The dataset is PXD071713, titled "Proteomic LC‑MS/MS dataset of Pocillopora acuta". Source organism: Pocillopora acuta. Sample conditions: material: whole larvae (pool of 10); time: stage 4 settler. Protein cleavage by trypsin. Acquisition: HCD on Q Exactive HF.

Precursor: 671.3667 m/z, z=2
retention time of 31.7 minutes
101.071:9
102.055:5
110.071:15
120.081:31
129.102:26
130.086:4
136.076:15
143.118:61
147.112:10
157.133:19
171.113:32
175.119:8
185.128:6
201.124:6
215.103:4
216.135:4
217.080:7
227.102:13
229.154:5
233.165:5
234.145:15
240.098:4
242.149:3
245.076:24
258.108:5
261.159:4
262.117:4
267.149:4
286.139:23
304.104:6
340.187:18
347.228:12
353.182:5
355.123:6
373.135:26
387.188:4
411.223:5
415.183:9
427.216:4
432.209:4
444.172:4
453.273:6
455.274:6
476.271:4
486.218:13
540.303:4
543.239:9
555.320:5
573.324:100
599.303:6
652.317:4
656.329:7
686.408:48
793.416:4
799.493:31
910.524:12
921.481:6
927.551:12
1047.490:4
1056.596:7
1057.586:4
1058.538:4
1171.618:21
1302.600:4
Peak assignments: 101.071 [Imm-Q], 102.055 [Imm-E], 129.102 [y1-H2O], 130.086 [y1-NH3], 143.118 [a2], 147.112 [y1], 171.113 [b2], 201.124 [int(IS)], 215.103 [int(VD)], 216.135 [y2-H2O], 217.080 [int(DE-CO)], 227.102 [int(PE)], 234.145 [y2], 240.098 [int(EQ-H2O)], 242.149 [int(QI)], 245.076 [int(DE)], 258.108 [int(EQ)], 286.139 [b3], 340.187 [int(LPE)], 347.228 [y3], 355.123 [int(DEQ-H2O)], 373.135 [int(DEQ)], 387.188 [a4], 415.183 [b4], 427.216 [int(PEIS)], 453.273 [int(ILPE)], 455.274 [y8-H2O^2], 476.271 [y4], 486.218 [int(DEQI)], 543.239 [b5], 573.324 [y5], 656.329 [b6], 686.408 [y6], 799.493 [y7], 910.524 [y8-NH3], 927.551 [y8], 1056.596 [y9], 1171.618 [y10]
What it could be:
* AVDEQILPEISK (confidence 99%)
Formula: C59H100N14O21
Theoretical neutral mass: 1340.7187 Da
Explained intensity: 77%
Residues whose order the peaks leave open: A1-V2
Likely also present: AIFNYVDEHQDLYVQR (3+), giving 175.119 [y1], 185.128 [b2], 793.416 [y6], 921.481 [y7], 1058.538 [y8], 1302.600 [y10]